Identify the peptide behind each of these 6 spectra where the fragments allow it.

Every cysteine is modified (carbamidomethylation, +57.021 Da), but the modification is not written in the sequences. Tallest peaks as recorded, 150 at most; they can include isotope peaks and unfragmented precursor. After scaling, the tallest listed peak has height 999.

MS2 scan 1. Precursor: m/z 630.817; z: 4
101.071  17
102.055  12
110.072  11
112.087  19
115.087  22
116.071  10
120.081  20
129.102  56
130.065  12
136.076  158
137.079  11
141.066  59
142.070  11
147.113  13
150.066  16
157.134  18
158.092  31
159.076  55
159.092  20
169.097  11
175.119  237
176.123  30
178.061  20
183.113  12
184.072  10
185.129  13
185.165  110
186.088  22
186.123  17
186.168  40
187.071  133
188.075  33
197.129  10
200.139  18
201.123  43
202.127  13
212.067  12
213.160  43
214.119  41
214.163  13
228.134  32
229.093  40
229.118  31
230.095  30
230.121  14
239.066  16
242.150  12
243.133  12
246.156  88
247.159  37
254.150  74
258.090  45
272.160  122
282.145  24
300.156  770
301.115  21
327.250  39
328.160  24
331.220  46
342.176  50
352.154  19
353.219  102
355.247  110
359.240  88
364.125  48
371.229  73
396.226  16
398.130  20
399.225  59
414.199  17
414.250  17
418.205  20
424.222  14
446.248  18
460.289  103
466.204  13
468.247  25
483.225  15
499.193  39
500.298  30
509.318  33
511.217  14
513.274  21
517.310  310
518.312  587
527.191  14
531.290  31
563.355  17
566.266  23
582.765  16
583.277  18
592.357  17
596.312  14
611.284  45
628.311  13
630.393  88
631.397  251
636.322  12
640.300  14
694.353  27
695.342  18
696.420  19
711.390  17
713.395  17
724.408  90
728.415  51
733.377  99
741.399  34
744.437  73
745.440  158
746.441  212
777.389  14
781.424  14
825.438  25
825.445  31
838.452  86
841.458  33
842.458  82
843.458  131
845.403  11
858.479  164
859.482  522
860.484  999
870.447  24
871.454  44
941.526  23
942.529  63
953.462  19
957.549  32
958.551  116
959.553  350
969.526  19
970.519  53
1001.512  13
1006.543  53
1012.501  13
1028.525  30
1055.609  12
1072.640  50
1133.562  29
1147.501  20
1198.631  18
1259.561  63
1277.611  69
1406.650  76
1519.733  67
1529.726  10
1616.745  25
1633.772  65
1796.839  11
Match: unidentified

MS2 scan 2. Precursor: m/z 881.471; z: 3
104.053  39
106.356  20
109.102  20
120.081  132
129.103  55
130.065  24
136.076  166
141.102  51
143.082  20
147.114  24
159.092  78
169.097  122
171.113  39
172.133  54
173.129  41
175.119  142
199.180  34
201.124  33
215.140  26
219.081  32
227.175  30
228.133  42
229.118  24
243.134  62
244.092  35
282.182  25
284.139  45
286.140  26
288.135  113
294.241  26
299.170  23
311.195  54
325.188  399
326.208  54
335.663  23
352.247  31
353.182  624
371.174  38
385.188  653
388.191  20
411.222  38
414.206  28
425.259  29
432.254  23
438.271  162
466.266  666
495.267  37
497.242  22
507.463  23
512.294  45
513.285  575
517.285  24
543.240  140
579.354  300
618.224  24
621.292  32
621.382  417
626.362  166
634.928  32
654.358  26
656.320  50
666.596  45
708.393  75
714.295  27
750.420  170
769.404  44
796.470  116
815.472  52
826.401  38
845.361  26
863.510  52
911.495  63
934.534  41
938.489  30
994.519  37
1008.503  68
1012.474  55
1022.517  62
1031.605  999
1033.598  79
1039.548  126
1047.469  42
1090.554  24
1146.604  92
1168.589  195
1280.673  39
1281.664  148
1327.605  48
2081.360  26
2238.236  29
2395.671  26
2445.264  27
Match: LGLPCLLENVGESLDPALEPVLHR selected as M+1
Confidence: 90%
Mods: only the fixed ones; Backbone bonds with an ion: 10 of 23; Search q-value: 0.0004; Source protein: Dynein heavy chain, putative (Tb11.01.0390, Q384K3); Organism: Trypanosoma brucei
Interpreted peaks: 171.113 is b_2+, 175.119 is y_1+, 286.140 is VGE internal, 311.195 is y_5++, 371.174 is LPC internal, 411.222 is PALE internal, 425.259 is y_3+, 432.254 is y_7++, 621.382 is y_5+, 626.362 is a_6+, 654.358 is b_6+, 750.420 is y_6+, 863.510 is y_7+, 934.534 is y_8+, 994.519 is y_18++, 1031.605 is y_9+, 1146.604 is y_10+

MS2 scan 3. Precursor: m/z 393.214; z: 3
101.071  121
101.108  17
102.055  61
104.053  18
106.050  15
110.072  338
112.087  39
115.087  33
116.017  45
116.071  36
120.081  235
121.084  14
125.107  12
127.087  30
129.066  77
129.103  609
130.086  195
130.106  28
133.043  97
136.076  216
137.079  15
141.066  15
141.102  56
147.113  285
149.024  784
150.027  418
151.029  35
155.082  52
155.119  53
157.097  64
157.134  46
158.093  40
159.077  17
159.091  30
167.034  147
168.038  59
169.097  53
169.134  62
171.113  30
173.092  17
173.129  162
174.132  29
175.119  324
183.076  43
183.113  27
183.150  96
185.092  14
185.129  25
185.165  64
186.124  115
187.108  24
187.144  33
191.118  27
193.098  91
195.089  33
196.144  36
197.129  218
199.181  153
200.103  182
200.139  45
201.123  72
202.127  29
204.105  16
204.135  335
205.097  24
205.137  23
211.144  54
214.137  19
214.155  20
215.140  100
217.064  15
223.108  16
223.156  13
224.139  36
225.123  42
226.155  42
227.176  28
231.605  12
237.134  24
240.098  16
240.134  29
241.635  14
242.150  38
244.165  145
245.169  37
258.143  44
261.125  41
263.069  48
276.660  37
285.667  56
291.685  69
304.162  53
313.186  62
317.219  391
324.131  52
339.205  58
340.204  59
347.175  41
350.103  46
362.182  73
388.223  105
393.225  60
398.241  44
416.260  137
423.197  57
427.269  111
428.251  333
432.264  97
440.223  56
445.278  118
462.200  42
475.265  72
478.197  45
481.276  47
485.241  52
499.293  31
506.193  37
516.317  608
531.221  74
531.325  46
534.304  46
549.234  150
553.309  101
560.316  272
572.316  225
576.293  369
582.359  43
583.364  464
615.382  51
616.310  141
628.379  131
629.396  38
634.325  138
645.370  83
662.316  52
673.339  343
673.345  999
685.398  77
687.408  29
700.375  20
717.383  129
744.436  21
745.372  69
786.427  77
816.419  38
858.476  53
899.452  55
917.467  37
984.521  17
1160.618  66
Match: AKM(+15.99)N(+0.98)SLAQLGK
Confidence: 98%
Mods: oxidation on M3 and deamidation on N4; Backbone bonds with an ion: 9 of 10; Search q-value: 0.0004; Source protein: Fructose-bisphosphate aldolase, glycosomal (ALD, P07752); Organism: Trypanosoma brucei
Interpreted peaks: 101.071 is imm Q, 101.108 is imm K, 104.053 is imm M, 129.103 is y_1-H2O+, 130.086 is y_1-NH3+, 130.106 is y_1-H2O+ M+1, 147.113 is y_1+, 183.113 is b_2-NH3+, 186.124 is y_2-H2O+, 187.108 is y_2-NH3+, 200.139 is b_2+, 204.135 is y_2+, 205.137 is y_2+ M+1, 231.605 is b_4++, 313.186 is LAQ internal, 317.219 is y_3+, 347.175 is b_3+, 350.103 is M(+15.99)N(+0.98)S internal, 427.269 is y_4-H2O+, 428.251 is y_4-NH3+, 445.278 is y_4+, 462.200 is b_4+, 478.197 is KM(+15.99)N(+0.98)S internal, 499.293 is y_5-NH3+, 516.317 is y_5+, 531.221 is b_5-H2O+, 549.234 is b_5+, 629.396 is y_6+, 634.325 is a_6+, 662.316 is b_6+

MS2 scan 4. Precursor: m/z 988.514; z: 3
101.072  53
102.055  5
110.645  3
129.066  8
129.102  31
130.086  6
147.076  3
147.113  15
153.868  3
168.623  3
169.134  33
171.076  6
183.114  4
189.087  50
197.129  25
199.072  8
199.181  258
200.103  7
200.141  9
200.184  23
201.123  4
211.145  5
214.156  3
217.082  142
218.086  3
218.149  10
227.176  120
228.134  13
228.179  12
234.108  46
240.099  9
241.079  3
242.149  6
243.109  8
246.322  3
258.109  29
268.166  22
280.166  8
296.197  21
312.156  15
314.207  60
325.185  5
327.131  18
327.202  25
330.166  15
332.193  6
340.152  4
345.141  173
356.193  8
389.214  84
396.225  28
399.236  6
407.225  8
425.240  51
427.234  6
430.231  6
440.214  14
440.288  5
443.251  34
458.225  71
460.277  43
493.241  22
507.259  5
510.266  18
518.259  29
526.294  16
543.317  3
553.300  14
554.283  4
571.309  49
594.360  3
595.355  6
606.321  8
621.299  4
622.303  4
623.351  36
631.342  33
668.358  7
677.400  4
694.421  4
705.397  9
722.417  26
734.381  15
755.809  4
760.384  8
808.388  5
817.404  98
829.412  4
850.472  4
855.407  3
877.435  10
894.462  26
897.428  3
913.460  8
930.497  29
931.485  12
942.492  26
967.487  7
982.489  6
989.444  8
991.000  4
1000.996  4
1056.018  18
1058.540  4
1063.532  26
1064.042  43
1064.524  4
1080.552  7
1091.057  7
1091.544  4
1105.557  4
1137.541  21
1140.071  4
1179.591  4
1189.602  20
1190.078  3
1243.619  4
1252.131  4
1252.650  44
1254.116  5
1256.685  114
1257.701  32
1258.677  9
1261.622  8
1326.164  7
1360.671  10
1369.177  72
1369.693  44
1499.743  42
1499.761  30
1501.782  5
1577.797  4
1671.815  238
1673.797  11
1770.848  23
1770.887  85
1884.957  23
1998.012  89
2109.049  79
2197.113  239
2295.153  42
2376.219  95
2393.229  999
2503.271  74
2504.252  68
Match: LISEQPVAQNLVGDN(+0.98)QPTKLGELEGNAK
Confidence: 70%
Other contenders: LISEQPVAQNLVGDNQ(+0.98)PTKLGELEGNAK (25%)
Too few site-determining ions to place the modification firmly.
Source protein: Variant surface glycoprotein MITAT 1.2 (P26332); Organism: Trypanosoma brucei
Interpreted peaks for the first candidate: 101.072 is imm Q, 102.055 is imm E, 129.102 is y_1-H2O+, 130.086 is y_1-NH3+, 147.113 is y_1+, 169.134 is PV-CO internal, 189.087 is SE-CO internal, 197.129 is PV internal, 199.072 is SE-H2O internal, 199.181 is a_2+, 200.103 is AQ internal, 200.141 is y_2-H2O+, 200.184 is a_2+ M+1, 201.123 is y_2-NH3+, 217.082 is SE internal, 218.086 is SE internal M+1, 218.149 is y_2+, 227.176 is b_2+, 228.134 is NL internal, 228.179 is b_2+ M+1, 240.099 is EQ-H2O internal, 243.109 is QN internal, 258.109 is EQ internal, 268.166 is PVA internal, 296.197 is b_3-H2O+, 312.156 is ISE-H2O internal, 314.207 is b_3+, 325.185 is QPV internal, 327.131 is SEQ-H2O internal, 327.202 is NLV internal, 330.166 is ISE internal, 332.193 is y_3+, 345.141 is SEQ internal, 356.193 is QNL internal, 389.214 is y_4+, 396.225 is QPVA internal, 425.240 is b_4-H2O+, 440.288 is PTKL internal, 443.251 is b_4+, 458.225 is ISEQ internal, 510.266 is PVAQN internal, 518.259 is y_5+, 543.317 is a_5+, 553.300 is b_5-H2O+, 554.283 is b_5-NH3+, 571.309 is b_5+, 623.351 is PVAQNL internal, 631.342 is y_6+, 668.358 is b_6+, 760.384 is y_7+, 817.404 is y_8+, 877.435 is y_17-NH3++, 913.460 is y_9-NH3+, 930.497 is y_9+, 942.492 is y_18++, 991.000 is y_19-NH3++, 1063.532 is y_20++, 1064.042 is y_20++ M+1, 1140.071 is y_22-NH3++, 1256.685 is y_12+, 1360.671 is y_26-NH3++, 1369.177 is y_26++, 1499.761 is y_14+, 1671.815 is y_16+, 1770.887 is y_17+, 1998.012 is y_19+, 2109.049 is y_20-NH3+, 2197.113 is y_21+, 2376.219 is y_23-NH3+, 2393.229 is y_23+, 2503.271 is y_24-H2O+

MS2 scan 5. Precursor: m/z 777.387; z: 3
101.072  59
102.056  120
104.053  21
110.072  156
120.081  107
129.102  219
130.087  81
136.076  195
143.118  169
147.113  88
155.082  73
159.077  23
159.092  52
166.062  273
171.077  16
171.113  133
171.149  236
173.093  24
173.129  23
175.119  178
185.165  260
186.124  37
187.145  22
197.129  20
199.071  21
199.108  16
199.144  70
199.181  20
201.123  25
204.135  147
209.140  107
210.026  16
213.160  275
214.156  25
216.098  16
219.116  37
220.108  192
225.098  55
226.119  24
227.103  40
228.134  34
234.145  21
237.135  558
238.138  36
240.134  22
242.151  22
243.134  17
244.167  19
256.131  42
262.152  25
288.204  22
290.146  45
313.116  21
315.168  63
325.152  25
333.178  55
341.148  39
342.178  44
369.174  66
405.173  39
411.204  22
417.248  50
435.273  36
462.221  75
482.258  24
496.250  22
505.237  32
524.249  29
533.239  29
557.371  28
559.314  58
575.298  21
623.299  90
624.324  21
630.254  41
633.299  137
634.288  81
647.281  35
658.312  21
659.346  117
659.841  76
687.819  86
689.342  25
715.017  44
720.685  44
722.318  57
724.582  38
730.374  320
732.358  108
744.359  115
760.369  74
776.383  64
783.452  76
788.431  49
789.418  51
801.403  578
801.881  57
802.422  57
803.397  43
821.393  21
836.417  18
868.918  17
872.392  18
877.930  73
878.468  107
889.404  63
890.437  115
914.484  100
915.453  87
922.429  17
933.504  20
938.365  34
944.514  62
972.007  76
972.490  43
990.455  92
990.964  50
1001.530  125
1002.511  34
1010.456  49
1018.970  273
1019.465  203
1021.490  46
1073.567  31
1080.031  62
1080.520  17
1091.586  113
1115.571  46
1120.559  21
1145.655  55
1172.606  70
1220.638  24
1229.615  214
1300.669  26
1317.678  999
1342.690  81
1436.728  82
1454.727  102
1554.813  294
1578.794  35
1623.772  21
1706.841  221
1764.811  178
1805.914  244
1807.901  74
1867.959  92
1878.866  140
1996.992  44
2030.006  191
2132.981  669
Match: GLESHVETESDRLSTLIEEGK selected as M+1
Confidence: 99%
Mods: none; Backbone bonds with an ion: 11 of 20; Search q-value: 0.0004; Source protein: ODAD1 central coiled coil region domain-containing protein (Tb07.10C21.340, Q582I1); Organism: Trypanosoma brucei
Interpreted peaks: 102.056 is imm E, 110.072 is imm H, 129.102 is y_1-H2O+, 130.087 is y_1-NH3+, 143.118 is a_2+, 147.113 is y_1+, 171.113 is b_2+, 186.124 is y_2-H2O+, 204.135 is y_2+, 315.168 is y_3-H2O+, 333.178 is y_3+, 369.174 is b_4-H2O+, 462.221 is y_4+, 496.250 is a_5+, 524.249 is b_5+, 575.298 is y_5+, 730.374 is y_13-NH3++, 821.393 is b_15++, 868.918 is b_16-H2O++, 877.930 is b_16++, 1080.031 is y_19++, 1145.655 is y_10+, 1623.772 is b_15-H2O+, 1706.841 is y_15+, 1805.914 is y_16+, 1867.959 is b_17+, 1996.992 is b_18+, 2030.006 is y_18+

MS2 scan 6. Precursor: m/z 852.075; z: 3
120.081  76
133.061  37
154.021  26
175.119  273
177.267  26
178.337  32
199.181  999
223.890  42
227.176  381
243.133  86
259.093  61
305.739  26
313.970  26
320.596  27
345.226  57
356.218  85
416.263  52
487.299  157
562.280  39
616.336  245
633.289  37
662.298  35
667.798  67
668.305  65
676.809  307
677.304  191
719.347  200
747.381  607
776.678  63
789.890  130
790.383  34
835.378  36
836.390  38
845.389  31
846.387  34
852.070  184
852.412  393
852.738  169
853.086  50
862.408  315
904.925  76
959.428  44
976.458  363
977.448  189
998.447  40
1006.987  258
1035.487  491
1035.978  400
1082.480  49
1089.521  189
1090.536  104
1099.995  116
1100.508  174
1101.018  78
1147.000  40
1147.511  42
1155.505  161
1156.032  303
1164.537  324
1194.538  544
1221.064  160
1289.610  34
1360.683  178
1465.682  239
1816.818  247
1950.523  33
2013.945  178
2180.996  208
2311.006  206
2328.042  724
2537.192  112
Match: IIEEGPVFGVDASIINDMEAAAVR with a calcium ion in place of two protons (+37.947 Da); the site is not settled
Confidence: 90%
Source protein: Acetyl-CoA carboxylase, putative (Tb08.10K10.720, Q57YR7); Organism: Trypanosoma brucei
Interpreted peaks: 120.081 is imm F, 175.119 is y_1+, 199.181 is a_2+, 227.176 is b_2+, 243.133 is IE internal, 259.093 is EE internal, 345.226 is y_3+, 356.218 is b_3+, 416.263 is y_4+, 487.299 is y_5+, 616.336 is y_6+, 747.381 is y_7+, 835.378 is y_16++, 845.389 is y_8-NH3+, 846.387 is precursor-NH3+++, 862.408 is y_8+, 959.428 is y_9-NH3+, 976.458 is y_9+, 998.447 is y_19-NH3++, 1006.987 is y_19++, 1035.487 is y_20++, 1089.521 is y_10+, 1099.995 is y_21++, 1155.505 is y_22-H2O++, 1156.032 is y_22-NH3++, 1164.537 is y_22++, 1194.538 is b_11+, 1221.064 is y_23++, 1360.683 is y_13+, 1465.682 is b_14+, 1816.818 is y_17+, 2180.996 is y_21-H2O+, 2311.006 is y_22-NH3+, 2328.042 is y_22+

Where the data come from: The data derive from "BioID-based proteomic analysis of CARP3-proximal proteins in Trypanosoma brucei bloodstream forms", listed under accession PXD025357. The sample was sourced from Trypanosoma brucei. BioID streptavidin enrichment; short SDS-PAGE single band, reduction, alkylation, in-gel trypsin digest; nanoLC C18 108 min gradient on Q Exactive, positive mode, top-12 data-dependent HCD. Protease used: trypsin. The peptides were measured on Q Exactive. Charge deconvolution was applied to those fragments whose charge was readable.